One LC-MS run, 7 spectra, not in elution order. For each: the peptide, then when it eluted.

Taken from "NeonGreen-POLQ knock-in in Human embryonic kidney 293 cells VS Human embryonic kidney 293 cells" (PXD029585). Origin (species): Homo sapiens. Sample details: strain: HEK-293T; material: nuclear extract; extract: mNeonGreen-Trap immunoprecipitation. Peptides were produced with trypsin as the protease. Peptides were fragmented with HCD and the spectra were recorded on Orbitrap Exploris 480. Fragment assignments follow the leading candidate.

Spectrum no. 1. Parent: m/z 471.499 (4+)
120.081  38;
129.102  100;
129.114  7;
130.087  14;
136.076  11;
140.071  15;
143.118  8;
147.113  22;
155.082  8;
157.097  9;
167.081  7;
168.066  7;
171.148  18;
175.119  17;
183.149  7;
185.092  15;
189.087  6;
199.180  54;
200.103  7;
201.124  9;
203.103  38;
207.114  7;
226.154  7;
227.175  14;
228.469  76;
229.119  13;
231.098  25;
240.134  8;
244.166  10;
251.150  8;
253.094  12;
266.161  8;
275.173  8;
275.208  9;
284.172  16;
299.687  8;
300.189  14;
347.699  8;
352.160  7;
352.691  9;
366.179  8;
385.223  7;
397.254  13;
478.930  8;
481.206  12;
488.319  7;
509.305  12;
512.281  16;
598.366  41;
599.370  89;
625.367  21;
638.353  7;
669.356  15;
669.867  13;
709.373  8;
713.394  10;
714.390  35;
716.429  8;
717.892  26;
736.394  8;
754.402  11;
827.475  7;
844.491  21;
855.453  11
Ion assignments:
- 147.11: y1+
- 284.17: y2+
- 397.25: y3+
- 512.28: y4+
- 625.37: y5+
- 754.40: y6+
- 855.45: y7+
- 231.10: b2+
- 129.10: y1-H2O+
- 130.09: y1-NH3+
- 266.16: y2-H2O+
- 736.39: y6-H2O+
- 203.10: a2+
Proposed peptides: {"TEAQKELLDTELDLHK": "99%"}
RT: 49.9 min

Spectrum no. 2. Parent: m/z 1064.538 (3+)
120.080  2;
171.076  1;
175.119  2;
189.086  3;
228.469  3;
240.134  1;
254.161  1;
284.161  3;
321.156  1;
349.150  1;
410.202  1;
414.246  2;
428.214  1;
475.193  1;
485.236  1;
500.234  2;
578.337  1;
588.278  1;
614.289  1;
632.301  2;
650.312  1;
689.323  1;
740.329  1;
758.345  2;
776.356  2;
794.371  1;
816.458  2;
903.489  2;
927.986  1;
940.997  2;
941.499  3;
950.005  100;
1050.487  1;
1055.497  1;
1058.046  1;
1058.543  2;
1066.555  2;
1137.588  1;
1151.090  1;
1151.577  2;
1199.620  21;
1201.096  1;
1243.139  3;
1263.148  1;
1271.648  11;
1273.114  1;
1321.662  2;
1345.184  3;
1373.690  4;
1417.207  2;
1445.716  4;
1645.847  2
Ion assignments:
- 175.12: y1+
- 414.25: y4+
- 816.46: y8+
- 903.49: y9+
- 1066.56: y10+
- 1137.59: y11+
- 1321.66: y13+
- 1645.85: y16+
- 950.01: y18++
- 1058.05: y20++
- 1151.09: y22++
- 1199.62: y23++
- 1243.14: y24++
- 1271.65: y25++
- 1345.18: y26++
- 1373.69: y27++
- 1417.21: y28++
- 1445.72: y29++
- 189.09: b2+
- 650.31: b7+
- 794.37: b9+
- 941.00: y18-H2O++
- 941.50: y18-NH3++
- 1263.15: y25-NH3++
- 171.08: b2-H2O+
- 284.16: b3-H2O+
- 428.21: b5-H2O+
- 485.24: b6-H2O+
- 632.30: b7-H2O+
- 689.32: b8-H2O+
- 776.36: b9-H2O+
- 1058.54: parent-H2O+++
- 240.13: internal-PAA
- 254.16: internal-PR
- 349.15: internal-GSGF
- 500.23: internal-PSVTD
- 578.34: internal-PRPLN
- 120.08: immonium F
Proposed peptides: {"TSLGSGFGSPSVTDPRPLNPSAYSSTTLPAAR": "99%"}
RT: 67.4 min

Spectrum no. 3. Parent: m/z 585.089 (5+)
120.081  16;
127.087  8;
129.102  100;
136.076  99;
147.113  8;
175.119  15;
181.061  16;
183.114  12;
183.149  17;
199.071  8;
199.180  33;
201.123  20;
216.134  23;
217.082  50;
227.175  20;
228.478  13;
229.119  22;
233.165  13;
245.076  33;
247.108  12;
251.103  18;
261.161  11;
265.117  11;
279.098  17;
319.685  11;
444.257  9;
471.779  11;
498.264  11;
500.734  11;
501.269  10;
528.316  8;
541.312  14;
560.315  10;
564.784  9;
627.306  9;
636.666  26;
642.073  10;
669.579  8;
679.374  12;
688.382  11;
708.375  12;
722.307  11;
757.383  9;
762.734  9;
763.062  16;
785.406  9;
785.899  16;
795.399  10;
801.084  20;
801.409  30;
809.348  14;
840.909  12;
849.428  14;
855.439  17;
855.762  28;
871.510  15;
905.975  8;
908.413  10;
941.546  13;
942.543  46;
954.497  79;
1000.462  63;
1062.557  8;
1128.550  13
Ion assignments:
- 175.12: y1+
- 498.26: y3+
- 627.31: y4+
- 1000.46: y7+
- 500.73: y7++
- 1128.55: y8+
- 564.78: y8++
- 785.41: y12++
- 849.43: y13++
- 905.98: y14++
- 954.50: y15++
- 636.67: y15+++
- 679.37: y16+++
- 708.38: y17+++
- 762.73: y18+++
- 801.08: y19+++
- 855.44: y20+++
- 229.12: b2+
- 840.91: y13-NH3++
- 201.12: a2+
- 216.13: internal-SK
- 217.08: internal-DE-CO
- 245.08: internal-DE
- 251.10: internal-YS
- 279.10: internal-YD
- 120.08: immonium F
- 136.08: immonium Y
- 763.06: y18+++ M+1
Proposed peptides: {"IDEYDYSKPIQGQQKKPFEEHWR": "99%"}
RT: 43.7 min

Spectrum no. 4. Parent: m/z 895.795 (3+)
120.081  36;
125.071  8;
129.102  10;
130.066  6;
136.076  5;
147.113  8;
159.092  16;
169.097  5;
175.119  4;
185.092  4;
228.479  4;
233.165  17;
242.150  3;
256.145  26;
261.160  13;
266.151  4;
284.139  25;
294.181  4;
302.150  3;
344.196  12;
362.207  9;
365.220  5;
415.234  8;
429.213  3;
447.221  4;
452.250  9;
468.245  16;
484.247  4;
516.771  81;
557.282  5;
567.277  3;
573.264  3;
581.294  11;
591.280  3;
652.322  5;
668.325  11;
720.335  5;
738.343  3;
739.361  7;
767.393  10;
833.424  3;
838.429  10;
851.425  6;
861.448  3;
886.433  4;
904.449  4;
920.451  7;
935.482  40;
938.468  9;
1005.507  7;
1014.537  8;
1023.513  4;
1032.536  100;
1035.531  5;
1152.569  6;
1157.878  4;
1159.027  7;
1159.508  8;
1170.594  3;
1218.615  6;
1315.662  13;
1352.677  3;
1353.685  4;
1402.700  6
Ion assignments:
- 147.11: y1+
- 294.18: y2+
- 452.25: y4+
- 567.28: y5+
- 284.14: y5++
- 668.33: y6+
- 767.39: y7+
- 838.43: y8+
- 935.48: y9+
- 468.25: y9++
- 1032.54: y10+
- 516.77: y10++
- 1218.62: y11+
- 1315.66: y12+
- 1402.70: y13+
- 261.16: b2+
- 362.21: b3+
- 1023.51: b10+
- 129.10: y1-H2O+
- 344.20: b3-H2O+
- 415.23: b4-H2O+
- 861.45: b8-H2O+
- 1005.51: b10-H2O+
- 1152.57: b11-H2O+
- 1352.68: b13-H2O+
- 233.17: a2+
- 169.10: internal-AP
- 185.09: internal-SP
- 266.15: internal-PPA
- 365.22: internal-PPAV
- 447.22: internal-PTFT
- 581.29: internal-PPAVTD
- 591.28: internal-PTFTGS
- 120.08: immonium F
- 159.09: immonium W
- 1353.69: b13-H2O+ M+1
Proposed peptides: {"LFTAPTFTGSFLSPWPPAVTDASFK": "99%"}
RT: 104.0 min

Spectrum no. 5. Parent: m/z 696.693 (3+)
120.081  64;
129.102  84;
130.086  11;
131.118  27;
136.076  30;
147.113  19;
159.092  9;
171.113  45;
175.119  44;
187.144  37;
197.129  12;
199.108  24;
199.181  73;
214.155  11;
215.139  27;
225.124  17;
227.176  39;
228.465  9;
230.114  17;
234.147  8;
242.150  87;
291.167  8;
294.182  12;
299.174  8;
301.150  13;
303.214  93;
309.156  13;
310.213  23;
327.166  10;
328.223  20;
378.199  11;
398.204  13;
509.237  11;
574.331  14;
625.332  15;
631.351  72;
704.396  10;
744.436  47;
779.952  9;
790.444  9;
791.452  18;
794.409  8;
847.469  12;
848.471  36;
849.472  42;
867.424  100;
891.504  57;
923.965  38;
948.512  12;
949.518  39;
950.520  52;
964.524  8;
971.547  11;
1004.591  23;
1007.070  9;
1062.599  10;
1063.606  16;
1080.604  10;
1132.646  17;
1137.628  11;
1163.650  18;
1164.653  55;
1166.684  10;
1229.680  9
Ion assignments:
- 147.11: y1+
- 234.15: y2+
- 291.17: y3+
- 378.20: y4+
- 509.24: y5+
- 794.41: y8+
- 625.33: y12++
- 867.42: y16++
- 923.97: y17++
- 242.15: b2+
- 129.10: y1-H2O+
- 130.09: y1-NH3+
- 225.12: b2-NH3+
- 214.16: a2+
Proposed peptides: {"LQIPEEEREAVATIMSGSK": "99%"}
RT: 71.8 min

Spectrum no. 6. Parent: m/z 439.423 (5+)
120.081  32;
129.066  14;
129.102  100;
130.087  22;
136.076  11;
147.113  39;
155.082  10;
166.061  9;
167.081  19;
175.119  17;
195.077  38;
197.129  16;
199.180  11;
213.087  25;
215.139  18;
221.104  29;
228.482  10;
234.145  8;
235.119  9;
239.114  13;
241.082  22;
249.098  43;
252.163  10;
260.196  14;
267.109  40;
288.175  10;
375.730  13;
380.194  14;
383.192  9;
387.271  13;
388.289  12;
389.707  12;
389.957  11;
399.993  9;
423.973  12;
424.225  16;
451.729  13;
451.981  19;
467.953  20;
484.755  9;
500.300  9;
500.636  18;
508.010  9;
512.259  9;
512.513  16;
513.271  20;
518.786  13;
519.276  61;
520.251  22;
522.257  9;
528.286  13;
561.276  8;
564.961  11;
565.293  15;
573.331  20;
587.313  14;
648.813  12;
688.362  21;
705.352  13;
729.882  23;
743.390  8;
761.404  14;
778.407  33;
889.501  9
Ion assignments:
- 147.11: y1+
- 260.20: y2+
- 388.29: y3+
- 252.16: y4++
- 761.40: y6+
- 889.50: y7+
- 518.79: y8++
- 587.31: y9++
- 729.88: y12++
- 778.41: y13++
- 519.28: y13+++
- 564.96: y14+++
- 129.10: y1-H2O+
- 130.09: y1-NH3+
- 743.39: y6-H2O+
- 241.08: b2-H2O+
- 380.19: internal-LEH
- 383.19: internal-PGVE
- 520.25: internal-PGVEH
- 120.08: immonium F
- 565.29: y14+++ M+1
Proposed peptides: {"EELEHPGVEHFKEEDKLK": "99%"}
RT: 33.3 min

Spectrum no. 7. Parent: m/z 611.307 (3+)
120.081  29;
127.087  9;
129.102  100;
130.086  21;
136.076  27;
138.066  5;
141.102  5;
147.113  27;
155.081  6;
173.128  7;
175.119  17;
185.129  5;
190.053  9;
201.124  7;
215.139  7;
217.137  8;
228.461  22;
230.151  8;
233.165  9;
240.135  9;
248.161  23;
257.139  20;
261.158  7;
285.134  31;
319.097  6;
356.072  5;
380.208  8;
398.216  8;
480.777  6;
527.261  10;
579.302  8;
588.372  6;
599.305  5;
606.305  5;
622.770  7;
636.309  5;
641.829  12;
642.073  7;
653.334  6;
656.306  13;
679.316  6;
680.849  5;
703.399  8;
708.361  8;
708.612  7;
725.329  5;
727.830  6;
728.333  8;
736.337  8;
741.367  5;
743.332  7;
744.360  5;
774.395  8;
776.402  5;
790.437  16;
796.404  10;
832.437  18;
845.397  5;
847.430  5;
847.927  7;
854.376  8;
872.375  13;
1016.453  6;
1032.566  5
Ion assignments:
- 147.11: y1+
- 248.16: y2+
- 588.37: y5+
- 703.40: y6+
- 832.44: y7+
- 480.78: y8++
- 653.33: y11++
- 774.40: y13++
- 847.93: y14++
- 285.13: b2+
- 398.22: b3+
- 527.26: b4+
- 656.31: b5+
- 743.33: b6+
- 872.38: b7+
- 622.77: b10++
- 679.32: b11++
- 736.34: b12++
- 129.10: y1-H2O+
- 130.09: y1-NH3+
- 230.15: y2-H2O+
- 380.21: b3-H2O+
- 725.33: b6-H2O+
- 854.38: b7-H2O+
- 727.83: b12-NH3++
- 257.14: a2+
- 215.14: internal-IT
- 233.17: internal-FL-CO
- 261.16: internal-FL
- 120.08: immonium F
- 728.33: b12-NH3++ M+1
Proposed peptides: {"HFLEESEKEDLNITK": "99%"}
RT: 43.4 min